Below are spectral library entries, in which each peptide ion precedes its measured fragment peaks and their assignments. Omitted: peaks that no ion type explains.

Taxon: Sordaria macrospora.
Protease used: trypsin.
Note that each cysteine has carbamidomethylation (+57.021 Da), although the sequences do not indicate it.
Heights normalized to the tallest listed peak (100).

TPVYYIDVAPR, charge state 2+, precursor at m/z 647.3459
996.512 / 100 y8
833.451 / 77 y7
442.276 / 40 y4
1095.586 / 34 y9
670.388 / 32 y6
298.176 / 27 b3
199.108 / 26 b2
171.113 / 25 a2
557.306 / 24 y5
169.133 / 19 internal PV-CO
197.128 / 16 internal PV
136.076 / 12 imm Y
360.192 / 11 internal PVY
461.237 / 11 b4
280.166 / 8 b3-H2O
255.145 / 8 y2-NH3
235.144 / 8 internal VY-CO
343.207 / 8 y3
272.170 / 7 y2
433.244 / 6 a4
523.255 / 5 internal PVYY
596.817 / 5 y10(2+)
175.119 / 4 y1
263.139 / 4 internal VY
299.138 / 3 internal YY-CO
327.133 / 2 internal YY
624.302 / 2 b5
181.097 / 2 b2-H2O
606.291 / 2 b5-H2O
596.309 / 2 a5
1192.631 / 2 y10
638.342 / 1 prec-H2O(2+)
326.182 / 1 y3-NH3
751.367 / 1 internal PVYYID
443.226 / 1 b4-H2O
Confidence: 0.99

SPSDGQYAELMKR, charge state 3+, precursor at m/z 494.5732
676.380 / 100 y5
910.483 / 92 y7
747.420 / 92 y6
157.097 / 78 a2
1297.617 / 78 y11
136.076 / 73 imm Y
547.338 / 61 y4
1095.551 / 48 y9
434.254 / 46 y3
185.092 / 46 b2
465.561 / 42 y12(3+)
175.119 / 34 y1
1279.613 / 20 y11-H2O
572.231 / 19 b6
303.214 / 19 y2
485.200 / 17 internal PSDGQ
203.066 / 16 internal SD
605.798 / 16 y10(2+)
554.220 / 14 b6-H2O
186.087 / 12 internal GQ
455.744 / 12 y7(2+)
511.259 / 11 y8-NH3(2+)
648.260 / 10 internal PSDGQY
658.370 / 10 y5-H2O
274.172 / 9 y4(2+)
697.839 / 8 y12(2+)
735.288 / 8 b7
374.214 / 8 y6(2+)
329.688 / 7 y5-H2O(2+)
102.055 / 7 imm E
175.071 / 7 internal SD-CO
539.769 / 6 y9-NH3(2+)
510.766 / 6 y8-H2O(2+)
300.120 / 6 internal PSD
235.107 / 5 internal YA
717.279 / 5 b7-H2O
272.123 / 5 b3
387.150 / 5 b4
260.142 / 5 internal MK
201.086 / 5 internal AE
893.457 / 4 y7-NH3
357.140 / 3 internal PSDG
1078.532 / 3 y9-NH3
597.284 / 3 y10-NH3(2+)
659.360 / 3 y5-NH3
207.113 / 3 internal YA-CO
349.149 / 3 internal GQY
338.694 / 2 y5(2+)
Confidence: 0.99

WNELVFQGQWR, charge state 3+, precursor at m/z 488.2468
120.081 / 100 imm F
546.279 / 88 y4
674.336 / 39 y5
657.310 / 35 y5-NH3
430.172 / 25 b3
821.404 / 22 y6
543.254 / 14 b4
175.119 / 14 y1
357.177 / 14 internal NEL
526.229 / 13 b4-NH3
301.130 / 13 b2
361.198 / 11 y2
284.104 / 10 b2-NH3
413.144 / 10 b3-NH3
642.324 / 9 b5
529.246 / 8 y4-NH3
344.172 / 8 y2-NH3
276.134 / 8 internal FQ
244.093 / 7 internal NE
456.245 / 6 internal NELV
625.298 / 6 b5-NH3
804.383 / 5 y6-NH3
614.332 / 4 a5
339.165 / 4 internal NEL-H2O
186.087 / 4 internal QG
243.133 / 3 internal EL
920.465 / 3 y7
158.092 / 3 y1-NH3
472.232 / 3 y3-NH3
515.263 / 3 a4
215.139 / 3 internal EL-CO
402.691 / 1 y6-NH3(2+)
342.202 / 1 internal ELV
Confidence: 0.99

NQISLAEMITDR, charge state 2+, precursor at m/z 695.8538
1035.512 / 100 y9
243.109 / 70 b2
1148.600 / 56 y10
835.397 / 48 y7
226.082 / 24 b2-NH3
948.480 / 23 y8
764.359 / 20 y6
356.192 / 20 b3
175.118 / 18 y1
635.317 / 14 y5
425.214 / 7 b4-H2O
504.278 / 7 y4
339.166 / 6 b3-NH3
426.196 / 5 b4-NH3
443.225 / 4 b4
1017.502 / 3 y9-H2O
215.114 / 3 a2
201.124 / 2 internal IS
338.182 / 1 b3-H2O
290.146 / 1 y2
225.098 / 1 b2-H2O
Confidence: 0.99

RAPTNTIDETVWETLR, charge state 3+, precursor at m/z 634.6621
704.371 / 100 y5
641.336 / 59 b6
1149.557 / 38 y9 iso1
1148.563 / 32 y9
623.322 / 29 b6-H2O
803.439 / 28 y6
518.292 / 26 y4
540.288 / 25 b5
754.419 / 25 b7
869.446 / 24 b8
1082.533 / 22 b10-H2O iso1
904.488 / 22 y7
1081.520 / 19 b10-H2O
389.250 / 16 y3
175.119 / 15 y1
159.091 / 14 imm W
613.340 / 14 a6
328.114 / 12 internal DET-H2O
1033.526 / 11 y8
1099.527 / 10 b10
726.424 / 8 a7
245.077 / 6 internal DE
998.487 / 6 b9
426.246 / 6 b4
1130.541 / 5 y9-H2O
288.203 / 4 y2
1015.513 / 4 y8-H2O
346.125 / 3 internal DET
686.361 / 2 y5-H2O
344.180 / 2 y5-NH3(2+)
500.280 / 2 y4-H2O
687.349 / 2 y5-NH3
229.118 / 2 internal ID
228.145 / 2 b2
Confidence: 0.99